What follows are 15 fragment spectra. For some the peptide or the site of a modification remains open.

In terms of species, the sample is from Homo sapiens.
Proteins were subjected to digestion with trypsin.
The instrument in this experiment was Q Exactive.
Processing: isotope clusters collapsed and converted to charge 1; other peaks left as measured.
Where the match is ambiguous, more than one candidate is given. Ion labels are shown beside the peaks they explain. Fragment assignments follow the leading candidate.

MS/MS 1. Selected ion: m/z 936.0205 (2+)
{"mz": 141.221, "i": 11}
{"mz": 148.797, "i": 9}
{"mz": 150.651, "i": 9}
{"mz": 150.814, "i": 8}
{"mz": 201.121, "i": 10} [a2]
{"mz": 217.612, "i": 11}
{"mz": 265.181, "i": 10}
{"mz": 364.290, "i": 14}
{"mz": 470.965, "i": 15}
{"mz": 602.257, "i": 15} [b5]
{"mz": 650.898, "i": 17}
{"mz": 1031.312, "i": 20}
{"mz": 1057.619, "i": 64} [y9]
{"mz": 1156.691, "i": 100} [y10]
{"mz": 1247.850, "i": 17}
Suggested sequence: DIMQNIVQILESVQLK (prob. 0.60)

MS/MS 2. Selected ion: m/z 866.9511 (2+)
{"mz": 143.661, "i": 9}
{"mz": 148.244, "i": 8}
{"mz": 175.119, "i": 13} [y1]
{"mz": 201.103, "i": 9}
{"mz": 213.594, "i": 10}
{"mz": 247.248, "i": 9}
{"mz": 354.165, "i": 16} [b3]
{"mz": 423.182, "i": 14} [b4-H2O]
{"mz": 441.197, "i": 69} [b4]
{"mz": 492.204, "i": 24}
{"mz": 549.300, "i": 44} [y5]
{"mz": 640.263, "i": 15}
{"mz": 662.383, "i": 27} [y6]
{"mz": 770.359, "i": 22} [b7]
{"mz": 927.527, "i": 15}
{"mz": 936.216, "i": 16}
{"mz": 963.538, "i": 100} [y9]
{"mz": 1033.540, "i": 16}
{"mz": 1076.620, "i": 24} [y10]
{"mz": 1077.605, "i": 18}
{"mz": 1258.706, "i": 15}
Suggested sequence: (pyro)-QELSSELSTLLSSLSR (prob. 0.90)

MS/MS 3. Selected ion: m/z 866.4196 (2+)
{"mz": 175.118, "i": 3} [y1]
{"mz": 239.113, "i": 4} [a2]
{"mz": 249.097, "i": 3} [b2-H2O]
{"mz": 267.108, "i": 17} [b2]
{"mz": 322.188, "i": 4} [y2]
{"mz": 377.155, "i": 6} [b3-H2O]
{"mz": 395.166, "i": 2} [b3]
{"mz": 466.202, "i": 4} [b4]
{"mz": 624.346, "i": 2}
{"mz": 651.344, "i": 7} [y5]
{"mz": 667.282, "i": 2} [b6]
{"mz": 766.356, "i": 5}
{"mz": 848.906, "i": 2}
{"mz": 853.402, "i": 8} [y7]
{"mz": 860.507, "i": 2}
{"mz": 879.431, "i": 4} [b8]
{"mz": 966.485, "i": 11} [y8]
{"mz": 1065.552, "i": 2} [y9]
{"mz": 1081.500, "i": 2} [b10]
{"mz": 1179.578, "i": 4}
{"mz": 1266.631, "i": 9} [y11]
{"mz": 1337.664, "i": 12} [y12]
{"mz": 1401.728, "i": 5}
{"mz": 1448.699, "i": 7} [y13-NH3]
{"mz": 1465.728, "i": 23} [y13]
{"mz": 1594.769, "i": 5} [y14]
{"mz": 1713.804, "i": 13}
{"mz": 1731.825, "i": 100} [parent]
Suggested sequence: HEQASNVLSDISEFR (prob. 0.99)

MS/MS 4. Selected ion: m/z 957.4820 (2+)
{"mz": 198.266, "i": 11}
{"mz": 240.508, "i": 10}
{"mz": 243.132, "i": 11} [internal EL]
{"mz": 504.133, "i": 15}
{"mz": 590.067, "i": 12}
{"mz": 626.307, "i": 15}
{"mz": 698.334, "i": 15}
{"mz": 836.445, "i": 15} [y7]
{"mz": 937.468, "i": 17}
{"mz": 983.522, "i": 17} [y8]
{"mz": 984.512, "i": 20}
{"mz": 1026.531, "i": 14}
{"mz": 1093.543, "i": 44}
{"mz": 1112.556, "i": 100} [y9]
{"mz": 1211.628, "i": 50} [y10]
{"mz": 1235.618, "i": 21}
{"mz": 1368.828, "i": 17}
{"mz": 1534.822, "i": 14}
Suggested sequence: LSMEELVEFFQETLAK (prob. 0.90)

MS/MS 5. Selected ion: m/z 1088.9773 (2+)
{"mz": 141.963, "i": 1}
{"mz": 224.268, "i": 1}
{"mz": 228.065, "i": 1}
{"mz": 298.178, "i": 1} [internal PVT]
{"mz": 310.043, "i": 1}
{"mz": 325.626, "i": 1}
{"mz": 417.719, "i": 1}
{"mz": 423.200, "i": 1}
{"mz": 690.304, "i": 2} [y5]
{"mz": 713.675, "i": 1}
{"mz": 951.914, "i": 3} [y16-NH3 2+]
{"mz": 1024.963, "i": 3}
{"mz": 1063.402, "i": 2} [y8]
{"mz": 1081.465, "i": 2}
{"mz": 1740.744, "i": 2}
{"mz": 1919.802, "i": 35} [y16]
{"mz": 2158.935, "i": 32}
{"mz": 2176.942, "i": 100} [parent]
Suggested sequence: EKPVTDSNKDEEDQEEER (prob. 0.60)

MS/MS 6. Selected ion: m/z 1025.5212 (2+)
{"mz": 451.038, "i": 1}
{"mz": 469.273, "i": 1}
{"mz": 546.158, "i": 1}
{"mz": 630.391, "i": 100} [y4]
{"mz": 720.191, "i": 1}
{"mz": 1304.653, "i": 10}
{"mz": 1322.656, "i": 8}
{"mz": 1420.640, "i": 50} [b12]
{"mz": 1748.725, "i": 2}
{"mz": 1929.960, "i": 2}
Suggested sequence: ESSQNNWLRTGFIWRR (prob. 0.60)

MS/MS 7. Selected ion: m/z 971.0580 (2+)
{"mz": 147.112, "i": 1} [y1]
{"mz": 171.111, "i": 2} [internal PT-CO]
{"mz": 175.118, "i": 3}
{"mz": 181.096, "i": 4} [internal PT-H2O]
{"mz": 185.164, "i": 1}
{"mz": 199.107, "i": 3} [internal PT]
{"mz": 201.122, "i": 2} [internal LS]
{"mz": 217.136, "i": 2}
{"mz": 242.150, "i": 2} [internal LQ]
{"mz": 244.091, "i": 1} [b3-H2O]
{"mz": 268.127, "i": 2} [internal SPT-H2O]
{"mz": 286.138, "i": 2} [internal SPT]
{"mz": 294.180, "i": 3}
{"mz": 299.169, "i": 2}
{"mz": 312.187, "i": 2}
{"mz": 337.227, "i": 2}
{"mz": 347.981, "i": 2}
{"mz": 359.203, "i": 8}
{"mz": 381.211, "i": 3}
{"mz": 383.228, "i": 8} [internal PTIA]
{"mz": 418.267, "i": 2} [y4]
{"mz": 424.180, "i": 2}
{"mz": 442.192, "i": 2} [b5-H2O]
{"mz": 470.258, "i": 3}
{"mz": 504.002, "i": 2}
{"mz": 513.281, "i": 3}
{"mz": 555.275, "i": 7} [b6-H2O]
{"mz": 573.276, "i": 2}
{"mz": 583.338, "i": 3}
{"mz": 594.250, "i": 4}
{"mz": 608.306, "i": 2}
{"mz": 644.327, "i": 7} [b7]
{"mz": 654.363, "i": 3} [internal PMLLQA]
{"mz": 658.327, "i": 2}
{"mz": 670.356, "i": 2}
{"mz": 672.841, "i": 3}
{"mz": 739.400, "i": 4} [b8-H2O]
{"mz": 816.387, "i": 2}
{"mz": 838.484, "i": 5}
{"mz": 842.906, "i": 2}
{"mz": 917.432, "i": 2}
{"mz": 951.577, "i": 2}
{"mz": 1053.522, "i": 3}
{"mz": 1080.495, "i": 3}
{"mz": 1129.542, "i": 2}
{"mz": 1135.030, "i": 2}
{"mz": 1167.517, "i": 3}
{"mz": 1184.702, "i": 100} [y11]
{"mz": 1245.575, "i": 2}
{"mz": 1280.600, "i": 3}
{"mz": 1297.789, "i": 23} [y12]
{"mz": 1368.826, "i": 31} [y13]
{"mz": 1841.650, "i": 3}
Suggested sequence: SSSPTIALPMLLQALALSK (prob. 0.90)

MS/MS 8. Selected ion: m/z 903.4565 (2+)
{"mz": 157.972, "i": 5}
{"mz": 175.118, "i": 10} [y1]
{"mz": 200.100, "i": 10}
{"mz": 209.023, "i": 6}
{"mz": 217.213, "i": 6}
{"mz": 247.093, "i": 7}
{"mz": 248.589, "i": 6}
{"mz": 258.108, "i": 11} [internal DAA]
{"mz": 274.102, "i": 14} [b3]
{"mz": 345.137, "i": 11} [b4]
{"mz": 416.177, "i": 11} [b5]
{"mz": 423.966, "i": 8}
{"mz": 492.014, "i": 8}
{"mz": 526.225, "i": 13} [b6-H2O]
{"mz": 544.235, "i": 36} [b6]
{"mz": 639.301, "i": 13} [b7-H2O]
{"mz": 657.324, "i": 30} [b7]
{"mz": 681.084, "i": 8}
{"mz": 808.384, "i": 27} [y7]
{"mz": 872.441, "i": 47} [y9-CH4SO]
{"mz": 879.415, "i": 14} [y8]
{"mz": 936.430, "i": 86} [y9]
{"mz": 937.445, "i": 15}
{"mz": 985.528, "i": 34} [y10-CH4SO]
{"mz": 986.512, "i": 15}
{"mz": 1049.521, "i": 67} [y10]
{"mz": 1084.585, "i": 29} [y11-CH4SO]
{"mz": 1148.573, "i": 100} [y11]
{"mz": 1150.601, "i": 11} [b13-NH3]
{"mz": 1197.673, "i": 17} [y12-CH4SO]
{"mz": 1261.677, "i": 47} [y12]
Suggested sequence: TGDAAQIVIGAGINM(ox)AMR selected as M+1 (prob. 0.90)

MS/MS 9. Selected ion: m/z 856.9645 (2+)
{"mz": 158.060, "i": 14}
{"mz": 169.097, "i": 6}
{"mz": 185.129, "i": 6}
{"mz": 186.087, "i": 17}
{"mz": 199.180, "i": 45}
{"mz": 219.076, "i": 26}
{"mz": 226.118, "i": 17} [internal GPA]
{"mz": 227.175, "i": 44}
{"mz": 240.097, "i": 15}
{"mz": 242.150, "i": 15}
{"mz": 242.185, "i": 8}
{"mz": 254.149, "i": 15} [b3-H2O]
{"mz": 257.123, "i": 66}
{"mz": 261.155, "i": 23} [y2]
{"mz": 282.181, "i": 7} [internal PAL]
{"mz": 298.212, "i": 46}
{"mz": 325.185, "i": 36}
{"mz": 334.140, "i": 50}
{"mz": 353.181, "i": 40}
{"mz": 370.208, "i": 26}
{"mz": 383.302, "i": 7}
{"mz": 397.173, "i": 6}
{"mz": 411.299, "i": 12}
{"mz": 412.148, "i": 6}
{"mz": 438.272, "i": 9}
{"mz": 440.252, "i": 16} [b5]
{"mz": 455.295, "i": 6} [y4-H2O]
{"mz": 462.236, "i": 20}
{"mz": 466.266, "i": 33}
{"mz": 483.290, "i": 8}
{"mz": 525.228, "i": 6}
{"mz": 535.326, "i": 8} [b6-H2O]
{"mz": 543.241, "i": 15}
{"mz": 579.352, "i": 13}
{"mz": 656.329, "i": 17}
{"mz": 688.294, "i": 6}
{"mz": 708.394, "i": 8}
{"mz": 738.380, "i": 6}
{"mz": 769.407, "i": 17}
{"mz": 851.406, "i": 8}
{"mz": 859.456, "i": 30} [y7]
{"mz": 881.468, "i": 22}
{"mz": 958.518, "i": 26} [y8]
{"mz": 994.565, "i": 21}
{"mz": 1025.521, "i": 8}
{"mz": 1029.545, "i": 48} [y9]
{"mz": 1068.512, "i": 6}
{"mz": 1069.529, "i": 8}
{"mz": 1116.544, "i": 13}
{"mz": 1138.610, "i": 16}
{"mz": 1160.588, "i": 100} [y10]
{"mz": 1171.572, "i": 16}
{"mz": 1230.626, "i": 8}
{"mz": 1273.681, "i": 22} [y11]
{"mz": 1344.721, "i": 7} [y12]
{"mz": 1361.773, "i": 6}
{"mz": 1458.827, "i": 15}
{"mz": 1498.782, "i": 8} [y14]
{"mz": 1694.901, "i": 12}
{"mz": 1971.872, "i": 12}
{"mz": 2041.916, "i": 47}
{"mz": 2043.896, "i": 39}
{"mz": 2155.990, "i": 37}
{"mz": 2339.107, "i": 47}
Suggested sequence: LTGPALMAVEQELVNK (prob. 0.99)

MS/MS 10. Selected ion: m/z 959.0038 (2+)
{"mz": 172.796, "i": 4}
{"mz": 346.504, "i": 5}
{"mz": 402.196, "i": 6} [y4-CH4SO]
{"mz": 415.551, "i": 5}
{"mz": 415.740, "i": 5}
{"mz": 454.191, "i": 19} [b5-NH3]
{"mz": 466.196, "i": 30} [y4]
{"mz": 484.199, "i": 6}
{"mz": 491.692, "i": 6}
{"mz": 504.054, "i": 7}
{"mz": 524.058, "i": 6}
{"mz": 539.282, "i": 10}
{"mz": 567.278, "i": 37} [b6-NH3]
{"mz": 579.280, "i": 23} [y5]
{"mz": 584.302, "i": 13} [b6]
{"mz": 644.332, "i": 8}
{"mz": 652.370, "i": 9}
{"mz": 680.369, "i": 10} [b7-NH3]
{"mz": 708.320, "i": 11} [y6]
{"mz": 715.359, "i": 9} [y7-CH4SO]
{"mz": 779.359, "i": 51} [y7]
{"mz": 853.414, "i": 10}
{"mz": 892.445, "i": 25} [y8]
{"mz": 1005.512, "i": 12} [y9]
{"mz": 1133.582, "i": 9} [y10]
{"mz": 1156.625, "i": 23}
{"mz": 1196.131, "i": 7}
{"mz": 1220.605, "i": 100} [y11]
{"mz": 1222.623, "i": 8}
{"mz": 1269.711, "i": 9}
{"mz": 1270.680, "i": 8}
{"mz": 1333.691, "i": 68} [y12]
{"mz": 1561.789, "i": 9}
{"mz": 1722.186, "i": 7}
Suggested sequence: GALDNLLSQLIAELGM(ox)DK (prob. 0.99)

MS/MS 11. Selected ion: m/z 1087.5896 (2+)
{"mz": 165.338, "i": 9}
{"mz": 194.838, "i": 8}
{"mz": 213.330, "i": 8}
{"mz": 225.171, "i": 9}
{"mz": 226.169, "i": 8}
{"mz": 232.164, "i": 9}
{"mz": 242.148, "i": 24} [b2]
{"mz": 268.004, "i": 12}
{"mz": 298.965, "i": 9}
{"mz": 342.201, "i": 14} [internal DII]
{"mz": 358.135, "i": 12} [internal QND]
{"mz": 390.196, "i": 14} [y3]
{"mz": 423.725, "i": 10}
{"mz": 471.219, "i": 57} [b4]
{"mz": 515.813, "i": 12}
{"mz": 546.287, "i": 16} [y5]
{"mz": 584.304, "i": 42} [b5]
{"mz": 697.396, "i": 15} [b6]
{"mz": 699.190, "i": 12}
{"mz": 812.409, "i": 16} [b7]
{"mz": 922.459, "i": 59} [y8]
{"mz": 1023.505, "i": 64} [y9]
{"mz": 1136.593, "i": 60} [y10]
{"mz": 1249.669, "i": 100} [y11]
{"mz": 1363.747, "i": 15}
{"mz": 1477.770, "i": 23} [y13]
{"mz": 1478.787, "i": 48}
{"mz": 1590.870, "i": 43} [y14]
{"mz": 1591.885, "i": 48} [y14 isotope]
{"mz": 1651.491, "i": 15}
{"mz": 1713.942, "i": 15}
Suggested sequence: IQNDIIDILLTFTQGVNEK (prob. 0.99)

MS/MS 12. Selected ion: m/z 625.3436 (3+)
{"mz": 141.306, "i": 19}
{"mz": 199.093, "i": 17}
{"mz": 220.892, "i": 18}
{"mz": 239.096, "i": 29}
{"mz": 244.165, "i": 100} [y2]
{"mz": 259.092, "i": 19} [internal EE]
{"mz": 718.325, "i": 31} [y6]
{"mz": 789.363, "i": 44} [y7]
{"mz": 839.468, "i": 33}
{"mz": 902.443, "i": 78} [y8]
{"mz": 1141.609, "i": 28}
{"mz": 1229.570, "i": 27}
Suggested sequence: LTALELIAFLATEEDPK (prob. 0.90)

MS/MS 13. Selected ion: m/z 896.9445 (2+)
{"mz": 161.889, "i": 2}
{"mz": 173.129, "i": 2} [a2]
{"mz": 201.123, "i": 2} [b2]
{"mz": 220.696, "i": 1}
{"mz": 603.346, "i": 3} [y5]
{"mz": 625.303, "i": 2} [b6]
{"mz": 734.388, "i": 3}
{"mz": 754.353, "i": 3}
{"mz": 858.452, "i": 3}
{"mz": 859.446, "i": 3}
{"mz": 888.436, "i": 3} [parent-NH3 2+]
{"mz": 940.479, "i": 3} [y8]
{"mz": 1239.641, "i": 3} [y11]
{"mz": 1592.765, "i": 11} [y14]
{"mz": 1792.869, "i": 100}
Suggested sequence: TVSHEAEVHAESLQQK (prob. 0.90)

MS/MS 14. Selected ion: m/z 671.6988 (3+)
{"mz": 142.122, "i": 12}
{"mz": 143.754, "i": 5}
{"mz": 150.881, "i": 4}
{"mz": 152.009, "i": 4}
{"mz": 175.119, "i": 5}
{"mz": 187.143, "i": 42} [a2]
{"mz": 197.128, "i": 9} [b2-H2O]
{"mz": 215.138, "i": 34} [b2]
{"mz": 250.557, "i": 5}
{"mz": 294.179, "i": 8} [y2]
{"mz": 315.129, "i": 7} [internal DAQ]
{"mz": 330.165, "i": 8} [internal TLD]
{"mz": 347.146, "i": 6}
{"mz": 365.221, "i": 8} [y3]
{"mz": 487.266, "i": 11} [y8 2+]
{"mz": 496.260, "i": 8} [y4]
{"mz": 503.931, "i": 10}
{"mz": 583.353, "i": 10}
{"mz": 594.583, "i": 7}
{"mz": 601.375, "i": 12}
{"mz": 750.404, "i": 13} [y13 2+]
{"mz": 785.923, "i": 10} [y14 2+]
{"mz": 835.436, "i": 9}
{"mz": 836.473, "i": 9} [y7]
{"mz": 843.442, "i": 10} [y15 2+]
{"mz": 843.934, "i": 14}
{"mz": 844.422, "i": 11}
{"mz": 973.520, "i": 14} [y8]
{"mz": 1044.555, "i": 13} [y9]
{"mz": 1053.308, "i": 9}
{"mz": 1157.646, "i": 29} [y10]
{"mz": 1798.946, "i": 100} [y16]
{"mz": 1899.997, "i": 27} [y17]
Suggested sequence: ITLDAQDVLAHLVQMAFK (prob. 0.99)

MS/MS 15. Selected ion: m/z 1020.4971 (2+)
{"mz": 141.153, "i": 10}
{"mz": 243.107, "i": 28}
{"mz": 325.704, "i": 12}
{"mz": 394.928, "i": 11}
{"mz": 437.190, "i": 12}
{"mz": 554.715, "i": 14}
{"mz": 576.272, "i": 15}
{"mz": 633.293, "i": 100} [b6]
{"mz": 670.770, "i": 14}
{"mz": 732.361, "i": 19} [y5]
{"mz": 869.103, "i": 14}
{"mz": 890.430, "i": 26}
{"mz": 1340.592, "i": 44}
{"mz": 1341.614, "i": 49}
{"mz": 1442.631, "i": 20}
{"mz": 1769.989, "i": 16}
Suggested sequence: GNVYAQGNLVEYYYKMK (prob. 0.60)